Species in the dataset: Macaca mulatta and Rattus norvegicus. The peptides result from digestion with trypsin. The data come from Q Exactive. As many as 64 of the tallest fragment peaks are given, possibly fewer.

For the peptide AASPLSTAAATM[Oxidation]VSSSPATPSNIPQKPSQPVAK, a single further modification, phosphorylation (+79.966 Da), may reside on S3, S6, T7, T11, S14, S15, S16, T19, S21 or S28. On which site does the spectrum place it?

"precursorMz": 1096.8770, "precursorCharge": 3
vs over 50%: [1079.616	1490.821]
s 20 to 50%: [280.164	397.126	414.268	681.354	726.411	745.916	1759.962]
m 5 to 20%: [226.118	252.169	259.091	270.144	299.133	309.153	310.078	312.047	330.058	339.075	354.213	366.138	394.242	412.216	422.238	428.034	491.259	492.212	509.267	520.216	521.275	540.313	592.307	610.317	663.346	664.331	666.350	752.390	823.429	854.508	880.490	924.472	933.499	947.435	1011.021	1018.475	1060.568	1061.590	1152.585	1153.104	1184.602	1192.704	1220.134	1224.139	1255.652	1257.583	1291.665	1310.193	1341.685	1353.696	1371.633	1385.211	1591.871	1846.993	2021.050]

AAS[Phospho]PLSTAAATM[Oxidation]VSSSPATPSNIPQKPSQPVAK, with S3 as the site. For b3 at 310.078, b5 at 520.216 and y28++ at 1385.211, S3 gives a match and placement on S6 gives none. What is seen for b3 at 310.078, y27++ at 1341.685 and y28++ at 1385.211 fits S3 and does not fit T7. Placement on S3 fits y23++ at 1184.602, y25++ at 1255.652 and y28++ at 1385.211; placement on T11 does not.

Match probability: 99%
Assignments:
m/z 226.118: PQ internal
m/z 270.144: PAT internal
m/z 299.133: PSN internal
m/z 309.153: b4-H3PO4
m/z 310.078: b3
m/z 354.213: PQK internal
m/z 412.216: PSNI internal
m/z 414.268: y4
m/z 422.238: b5-H3PO4
m/z 509.267: b6-H3PO4
m/z 520.216: b5
m/z 540.313: y10++
m/z 610.317: b7-H3PO4
m/z 666.350: PQKPSQ internal
m/z 681.354: b8-H3PO4
m/z 726.411: y7
m/z 745.916: y14++
m/z 752.390: b9-H3PO4
m/z 823.429: b10-H3PO4
m/z 854.508: y8
m/z 880.490: y17++
m/z 924.472: b11-H3PO4
m/z 1011.021: y20++
m/z 1060.568: y21++
m/z 1061.590: y10-H2O
m/z 1079.616: y10
m/z 1184.602: y23++
m/z 1192.704: y11
m/z 1220.134: y24++
m/z 1255.652: y25++
m/z 1341.685: y27++
m/z 1385.211: y28++
m/z 1490.821: y14
m/z 1591.871: y15
m/z 1759.962: y17
m/z 1846.993: y18
m/z 2021.050: y20